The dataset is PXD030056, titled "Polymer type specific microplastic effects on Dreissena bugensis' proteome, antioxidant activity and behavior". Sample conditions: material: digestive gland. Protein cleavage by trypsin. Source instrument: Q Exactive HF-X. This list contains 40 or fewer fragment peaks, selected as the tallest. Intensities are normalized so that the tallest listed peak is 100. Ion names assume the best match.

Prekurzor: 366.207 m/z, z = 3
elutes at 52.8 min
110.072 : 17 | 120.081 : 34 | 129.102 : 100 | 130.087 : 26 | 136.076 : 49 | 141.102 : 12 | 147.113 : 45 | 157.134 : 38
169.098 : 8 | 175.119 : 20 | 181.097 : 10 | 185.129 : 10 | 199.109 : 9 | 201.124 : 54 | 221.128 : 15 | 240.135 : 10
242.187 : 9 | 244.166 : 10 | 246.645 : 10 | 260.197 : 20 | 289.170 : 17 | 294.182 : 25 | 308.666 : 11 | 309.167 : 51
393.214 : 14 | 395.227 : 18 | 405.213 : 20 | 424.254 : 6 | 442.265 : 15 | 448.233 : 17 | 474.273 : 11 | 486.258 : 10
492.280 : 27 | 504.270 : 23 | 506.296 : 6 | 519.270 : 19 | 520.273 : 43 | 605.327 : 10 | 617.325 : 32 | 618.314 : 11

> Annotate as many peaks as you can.
147.113 y1 | 294.182 y2 | 395.227 y3 | 492.280 y4 | 246.645 y4^2 | 185.129 b2 | 442.265 b4 | 605.327 b5 | 129.102 y1-18 | 130.087 y1-17 | 474.273 y4-18 | 448.233 y7-17^2 | 424.254 b4-18 | 393.214 b7-18^2 | 157.134 a2 | 120.081 Imm-F | 136.076 Imm-Y

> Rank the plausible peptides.
ALKEYPTFK
Conf.: high

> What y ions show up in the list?
y1, y2, y3 and y4.